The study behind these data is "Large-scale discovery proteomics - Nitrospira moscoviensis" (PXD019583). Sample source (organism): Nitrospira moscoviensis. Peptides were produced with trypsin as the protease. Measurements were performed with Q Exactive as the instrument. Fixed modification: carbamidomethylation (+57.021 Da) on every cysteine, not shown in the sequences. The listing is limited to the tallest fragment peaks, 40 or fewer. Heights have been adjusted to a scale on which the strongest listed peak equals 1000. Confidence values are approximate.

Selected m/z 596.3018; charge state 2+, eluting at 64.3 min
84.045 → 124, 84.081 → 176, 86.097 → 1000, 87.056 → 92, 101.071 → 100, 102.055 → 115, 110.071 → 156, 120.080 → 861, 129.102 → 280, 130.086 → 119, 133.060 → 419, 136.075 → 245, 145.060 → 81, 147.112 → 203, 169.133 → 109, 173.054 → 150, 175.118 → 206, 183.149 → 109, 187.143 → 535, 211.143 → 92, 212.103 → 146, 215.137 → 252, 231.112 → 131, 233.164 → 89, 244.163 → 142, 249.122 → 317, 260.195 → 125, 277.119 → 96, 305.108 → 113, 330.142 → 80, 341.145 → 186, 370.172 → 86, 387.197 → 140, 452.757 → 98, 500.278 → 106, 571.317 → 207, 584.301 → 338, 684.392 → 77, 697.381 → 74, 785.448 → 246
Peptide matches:
1. EFAFLPNEPK, 99%
Calculated monoisotopic mass: 1190.5972 Da | Precursor error: -6.8 ppm | Matched intensity: 55% | Bonds covered: 5 of 9 | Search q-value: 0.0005 | Protein match: Porin (NITMOv2_4596, A0A0K2GJ45) | Position in protein: 105-114 | Observed mass: 1190.589 Da | Order not fixed by the main ion series: E1-F2, A3-F4, P6-E8
Explained peaks:
84.045 → 124 imm. E-H2O, 84.081 → 176 imm. K-NH3, 86.097 → 1000 imm. L/I, 87.056 → 92 imm. N, 101.071 → 100 ?, 102.055 → 115 a(1), 110.071 → 156 ?, 120.080 → 861 imm. F, 129.102 → 280 y(1)-H2O, 130.086 → 119 y(1)-NH3, 133.060 → 419 ?, 136.075 → 245 ?, 145.060 → 81 ?, 147.112 → 203 y(1), 169.133 → 109 ?, 173.054 → 150 ?, 175.118 → 206 ?, 183.149 → 109 internal LP-CO, 187.143 → 535 ?, 211.143 → 92 internal LP, 212.103 → 146 internal PN, 215.137 → 252 ?, 231.112 → 131 ?, 233.164 → 89 ?, 244.163 → 142 y(2), 249.122 → 317 a(2), 260.195 → 125 ?, 277.119 → 96 b(2), 305.108 → 113 ?, 330.142 → 80 b(3)-H2O, 341.145 → 186 internal PNE, 370.172 → 86 ?, 387.197 → 140 ?, 452.757 → 98 ?, 500.278 → 106 ?, 571.317 → 207 ?, 584.301 → 338 y(5), 684.392 → 77 ?, 697.381 → 74 y(6), 785.448 → 246 ?